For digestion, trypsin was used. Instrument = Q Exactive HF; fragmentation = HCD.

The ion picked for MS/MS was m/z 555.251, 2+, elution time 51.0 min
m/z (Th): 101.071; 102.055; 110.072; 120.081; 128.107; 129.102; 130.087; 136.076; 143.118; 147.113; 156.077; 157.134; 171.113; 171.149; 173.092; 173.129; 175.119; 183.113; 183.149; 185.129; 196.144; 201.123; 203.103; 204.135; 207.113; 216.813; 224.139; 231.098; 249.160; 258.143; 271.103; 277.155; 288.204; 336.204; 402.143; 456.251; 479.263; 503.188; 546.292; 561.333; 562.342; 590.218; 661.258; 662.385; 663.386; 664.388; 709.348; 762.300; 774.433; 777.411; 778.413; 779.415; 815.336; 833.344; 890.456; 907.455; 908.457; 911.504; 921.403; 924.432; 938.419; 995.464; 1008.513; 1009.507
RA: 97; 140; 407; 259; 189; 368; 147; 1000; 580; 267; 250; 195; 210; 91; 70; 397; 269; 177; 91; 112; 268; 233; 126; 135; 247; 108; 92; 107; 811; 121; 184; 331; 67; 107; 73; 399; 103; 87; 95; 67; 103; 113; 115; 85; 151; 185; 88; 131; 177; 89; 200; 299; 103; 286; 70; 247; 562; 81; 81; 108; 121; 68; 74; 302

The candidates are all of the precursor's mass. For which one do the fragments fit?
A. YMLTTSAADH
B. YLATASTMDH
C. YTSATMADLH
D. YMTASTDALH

Which one? B, YLATASTMDH. Matched b and y fragment ions: 2 for A, 9 for B, 1 for C and 1 for D.

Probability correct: 0.99
Peak labels:
immonium H: 110.07
immonium Y: 136.08
y1: 156.08
a2: 249.16
y2: 271.10
b2: 277.16
y3: 402.14
y4: 503.19
y5: 590.22
y6: 661.26
y7: 762.30
y8-H2O: 815.34
y8: 833.34